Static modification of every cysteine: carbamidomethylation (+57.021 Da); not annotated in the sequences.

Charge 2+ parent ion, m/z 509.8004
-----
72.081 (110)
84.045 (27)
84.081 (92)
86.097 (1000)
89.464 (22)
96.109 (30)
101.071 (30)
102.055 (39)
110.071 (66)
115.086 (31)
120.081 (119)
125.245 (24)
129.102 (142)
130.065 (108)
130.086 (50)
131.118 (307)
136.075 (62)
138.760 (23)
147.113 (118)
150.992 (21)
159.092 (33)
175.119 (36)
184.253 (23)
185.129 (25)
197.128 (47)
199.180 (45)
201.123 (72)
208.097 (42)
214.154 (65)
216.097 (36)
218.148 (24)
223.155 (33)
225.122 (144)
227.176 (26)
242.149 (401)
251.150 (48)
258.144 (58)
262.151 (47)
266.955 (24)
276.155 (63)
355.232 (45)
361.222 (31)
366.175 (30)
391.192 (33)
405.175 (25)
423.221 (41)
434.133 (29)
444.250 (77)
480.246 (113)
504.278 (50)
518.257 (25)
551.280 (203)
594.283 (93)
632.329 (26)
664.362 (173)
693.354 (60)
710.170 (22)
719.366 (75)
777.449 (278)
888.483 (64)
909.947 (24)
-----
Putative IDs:
  LQILAGFEK, secure
Mods: none | Calculated mass: 1017.5859 Da | Error: +0.4 ppm | Bond coverage: 7 of 8 | Protein: Aconitate hydratase, mitochondrial (ASPBRDRAFT_40905, A0A1L9UNG2) | Organism: Aspergillus brasiliensis | Order not shown by the fragments: L1-Q2
Peak labels: 147.113 [y1] | 276.155 [y2] | 423.221 [y3] | 480.246 [y4] | 551.280 [y5] | 664.362 [y6] | 777.449 [y7] | 242.149 [b2] | 355.232 [b3] | 129.102 [y1-H2O] | 130.086 [y1-NH3] | 258.144 [y2-H2O] | 888.483 [y8-NH3] | 444.250 [y8-H2O²⁺] | 225.122 [b2-NH3] | 214.154 [a2] | 185.129 [internal LA] | 199.180 [internal IL-CO] | 227.176 [internal IL] | 405.175 [internal AGFE] | 84.045 [immonium E-H2O] | 84.081 [immonium K-NH3] | 86.097 [immonium L/I] | 101.071 [immonium Q] | 102.055 [immonium E] | 120.081 [immonium F]

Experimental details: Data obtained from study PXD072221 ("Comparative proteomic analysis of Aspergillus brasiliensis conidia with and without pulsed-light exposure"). Organism(s): Aspergillus brasiliensis CBS 101740. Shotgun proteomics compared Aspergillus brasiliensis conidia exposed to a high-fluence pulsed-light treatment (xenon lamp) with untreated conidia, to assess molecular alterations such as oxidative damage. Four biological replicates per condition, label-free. Proteins briefly migrated in SDS-PAGE, excised as a single band, cysteines alkylated, trypsin digested; label-free LC-MS/MS on a Q Exactive HF. Recorded for this sample: strain: CBS 101740; material: conidia; treatment: untreated control; dose: 0 J/cm2. The proteins were cleaved with trypsin. The measurements were made on Q Exactive HF.